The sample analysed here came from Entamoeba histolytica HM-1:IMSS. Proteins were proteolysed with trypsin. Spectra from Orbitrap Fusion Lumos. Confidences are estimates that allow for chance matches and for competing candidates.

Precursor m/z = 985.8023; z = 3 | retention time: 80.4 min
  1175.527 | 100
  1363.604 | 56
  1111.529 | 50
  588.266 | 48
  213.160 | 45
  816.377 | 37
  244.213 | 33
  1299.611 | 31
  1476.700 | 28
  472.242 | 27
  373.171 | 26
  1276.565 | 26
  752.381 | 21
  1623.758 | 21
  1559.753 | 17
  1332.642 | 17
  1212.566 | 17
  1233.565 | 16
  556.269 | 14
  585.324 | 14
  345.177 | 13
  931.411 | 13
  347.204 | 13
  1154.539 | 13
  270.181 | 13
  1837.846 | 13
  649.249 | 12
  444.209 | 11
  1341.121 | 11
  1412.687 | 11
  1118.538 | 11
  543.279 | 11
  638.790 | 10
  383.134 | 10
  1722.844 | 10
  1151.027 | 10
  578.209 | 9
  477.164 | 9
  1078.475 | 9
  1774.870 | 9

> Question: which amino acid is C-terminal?
Arginine (R)

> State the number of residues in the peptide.
27 residues in total.

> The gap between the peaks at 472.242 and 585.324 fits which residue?
For a gap of 113.082, the match is leucine or isoleucine (L/I), with residue mass 113.084.

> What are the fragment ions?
[(347.204, "y3+ +TAR"), (816.377, "y7+"), (931.411, "y8+ +D"), (1078.475, "y9+ +F"), (1175.527, "y10+ +P"), (588.266, "y10++"), (1276.565, "y11+ +T"), (638.790, "y11++"), (1363.604, "y12+ +S"), (1476.700, "y13+ +L"), (1623.758, "y14+ +F"), (1837.846, "y16+ +DV"), (213.160, "b2+ +VI"), (270.181, "b3+ +G"), (472.242, "b5+ +SD"), (585.324, "b6+ +I"), (1118.538, "b11+"), (1233.565, "b12+ +D"), (1332.642, "b13+ +V"), (752.381, "y7-CH4SO+"), (1111.529, "y10-CH4SO+"), (556.269, "y10-CH4SO++"), (1299.611, "y12-CH4SO+"), (1412.687, "y13-CH4SO+"), (1559.753, "y14-CH4SO+"), (373.171, "int IGSD"), (477.164, "int DM[+15.9949]VD")]

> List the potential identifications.
VIGSDIATDM[+15.9949]VDVFLSTPFDGM[+15.9949]QHTAR
Reliability: confident, 99%

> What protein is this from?
Ribose 5-phosphate isomerase, putative (EHI_176150, C4MB22), residues 109 to 135.

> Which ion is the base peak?
The m/z 1175.527 peak is y10+, meaning the last 10 residues (PFDGMQHTAR), charge 1+.